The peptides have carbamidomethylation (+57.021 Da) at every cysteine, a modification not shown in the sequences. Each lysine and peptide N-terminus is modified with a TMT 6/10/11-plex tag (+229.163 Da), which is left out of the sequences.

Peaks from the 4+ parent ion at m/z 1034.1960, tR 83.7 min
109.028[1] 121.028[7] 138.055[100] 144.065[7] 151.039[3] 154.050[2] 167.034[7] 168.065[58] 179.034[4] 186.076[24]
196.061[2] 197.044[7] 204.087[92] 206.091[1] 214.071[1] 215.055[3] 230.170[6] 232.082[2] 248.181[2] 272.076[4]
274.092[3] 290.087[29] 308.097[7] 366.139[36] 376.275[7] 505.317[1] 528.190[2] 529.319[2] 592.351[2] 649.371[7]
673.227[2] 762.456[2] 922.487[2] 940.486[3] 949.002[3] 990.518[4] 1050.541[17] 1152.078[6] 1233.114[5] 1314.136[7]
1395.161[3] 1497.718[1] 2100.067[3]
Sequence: N[+2236.7623]SSLCALCIGSEK
Match confidence: very likely
Theoretical neutral mass: 4132.7473 Da; Mass error: +1.8 ppm; Share of listed intensity explained: 88%; Bond coverage: 6 of 12; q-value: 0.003; Source protein: Serotransferrin (TF, Q29443); Species: Bos taurus; Neutral mass: 4132.755 Da
Peaks accounted for:
109.028[1] [?] 121.028[7] [?] 138.055[100] [HexNAc fragment] 144.065[7] [HexNAc fragment] 151.039[3] [?] 154.050[2] [?] 167.034[7] [?] 168.065[58] [HexNAc-2H2O] 179.034[4] [?] 186.076[24] [HexNAc-H2O]
196.061[2] [?] 197.044[7] [?] 204.087[92] [HexNAc] 206.091[1] [?] 214.071[1] [?] 215.055[3] [?] 230.170[6] [intact tag] 232.082[2] [?] 248.181[2] [?] 272.076[4] [?]
274.092[3] [?] 290.087[29] [NeuGc-H2O] 308.097[7] [NeuGc] 366.139[36] [HexHexNAc] 376.275[7] [y1] 505.317[1] [y2] 528.190[2] [Hex2HexNAc] 529.319[2] [?] 592.351[2] [y3] 649.371[7] [y4]
673.227[2] [?] 762.456[2] [y5] 922.487[2] [y6] 940.486[3] [?] 949.002[3] [Y0^2] 990.518[4] [?] 1050.541[17] [Y1^2] 1152.078[6] [Y2^2] 1233.114[5] [Y3^2] 1314.136[7] [Y4^2]
1395.161[3] [Y5^2] 1497.718[1] [?] 2100.067[3] [Y1]

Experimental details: The sample was obtained from Bos taurus. The sample: material: serum; time: 12-24 h after calving; mixed groups: retained placenta and physiologic puerperium samples plus pooled internal standard. The digestion used trypsin. The instrument used was Q Exactive.